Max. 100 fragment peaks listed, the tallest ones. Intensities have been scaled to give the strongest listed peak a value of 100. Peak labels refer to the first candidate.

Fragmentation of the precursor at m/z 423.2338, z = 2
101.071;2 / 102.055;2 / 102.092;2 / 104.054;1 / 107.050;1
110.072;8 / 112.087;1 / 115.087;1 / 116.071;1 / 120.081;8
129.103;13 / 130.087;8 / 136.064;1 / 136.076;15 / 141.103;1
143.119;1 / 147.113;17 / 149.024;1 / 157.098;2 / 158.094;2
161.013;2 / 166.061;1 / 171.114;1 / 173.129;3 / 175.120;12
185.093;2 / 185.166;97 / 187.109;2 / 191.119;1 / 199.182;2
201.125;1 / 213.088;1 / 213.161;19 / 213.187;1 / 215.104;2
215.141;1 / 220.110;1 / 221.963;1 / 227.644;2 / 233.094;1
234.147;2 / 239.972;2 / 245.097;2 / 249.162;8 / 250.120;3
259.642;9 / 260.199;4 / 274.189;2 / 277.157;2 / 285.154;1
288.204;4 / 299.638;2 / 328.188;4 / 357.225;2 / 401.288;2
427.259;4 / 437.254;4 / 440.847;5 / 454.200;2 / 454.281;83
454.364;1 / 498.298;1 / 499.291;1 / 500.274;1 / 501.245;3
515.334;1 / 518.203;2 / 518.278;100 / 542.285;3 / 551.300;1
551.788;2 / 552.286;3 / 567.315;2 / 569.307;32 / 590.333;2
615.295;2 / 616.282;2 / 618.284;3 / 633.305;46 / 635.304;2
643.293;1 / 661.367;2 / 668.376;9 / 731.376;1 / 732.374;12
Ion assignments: 518.278 y4, 185.166 a2, 454.281 y4-CH4SO, 633.305 y5, 569.307 y5-CH4SO, 213.161 b2, 175.120 y1, 732.374 y6, 259.642 y4^2, 668.376 y6-CH4SO, 328.188 b3, 215.104 internal-VD, 227.644 y4-CH4SO^2, 274.189 y2, 615.295 y5-H2O, 187.109 internal-VD-CO, 185.093 internal-DP-CO, 357.225 y3-CH4SO, 158.094 y1-NH3, 245.097 internal-PM[Oxidation], 616.282 y5-NH3, 112.087 Imm-R-NH3, 213.088 internal-DP, 104.054 Imm-M
Possible peptides:
#1 LVDPM[Oxidation]VR, probability 0.99
Modified residues: oxidation on M5 | Monoisotopic mass: 844.4477 Da | Precursor error: +6.3 ppm | Bond coverage: 5 of 6 | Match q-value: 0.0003 | From protein: Protoheme IX farnesyltransferase, mitochondrial (COX10, P21592) | Position in protein: 117-123

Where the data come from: Organism: Saccharomyces cerevisiae. Sample conditions: material: mitochondria; genotype: fmp40 deletion; method: Orbitrap Exploris 480, DDA positive mode. Enzyme used for proteolysis: trypsin. Frag. method: HCD.